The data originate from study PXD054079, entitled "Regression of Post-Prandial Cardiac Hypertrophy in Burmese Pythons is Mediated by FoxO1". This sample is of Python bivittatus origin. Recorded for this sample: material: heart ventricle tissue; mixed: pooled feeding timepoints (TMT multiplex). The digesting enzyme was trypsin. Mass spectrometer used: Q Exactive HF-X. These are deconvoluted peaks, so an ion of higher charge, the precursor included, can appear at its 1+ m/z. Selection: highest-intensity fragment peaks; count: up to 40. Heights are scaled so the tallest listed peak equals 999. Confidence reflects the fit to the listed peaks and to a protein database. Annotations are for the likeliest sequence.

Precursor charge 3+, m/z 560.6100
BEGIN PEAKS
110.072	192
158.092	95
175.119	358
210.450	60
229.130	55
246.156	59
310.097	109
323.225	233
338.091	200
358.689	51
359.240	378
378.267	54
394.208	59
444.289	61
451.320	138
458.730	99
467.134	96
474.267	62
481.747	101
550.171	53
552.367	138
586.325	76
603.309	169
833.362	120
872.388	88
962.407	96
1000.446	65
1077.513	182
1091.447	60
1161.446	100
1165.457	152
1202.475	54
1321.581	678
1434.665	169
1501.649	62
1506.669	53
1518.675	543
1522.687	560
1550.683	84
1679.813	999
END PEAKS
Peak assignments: 175.119 is y1 +R, 246.156 is y2 +A, 359.240 is y3 +I, 474.267 is y4 +D, 603.309 is y5 +E, 833.362 is y7 +DD, 962.407 is y8 +E, 1091.447 is y9 +E, 481.747 is b5++, 1077.513 is b6 +D, 1321.581 is b8 +ED, 1434.665 is b9 +I, 158.092 is y1-NH3, 229.130 is y2-NH3, 1202.475 is y10-NH3, 1679.813 is parent
Top candidate: (+304.21)-RQEEDDEDIAR, secure, 99%
Calculated mass: 1678.8083 Da
Error: -0.1 ppm
Bond coverage: 9 of 10
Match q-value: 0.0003
Protein match: Coiled-coil domain-containing protein 50 isoform X1 (CCDC50, A0A9F5IZL6)
Location: 156-166
Precursor neutral mass: 1678.808 Da
Residues the ladder does not order: R1-Q2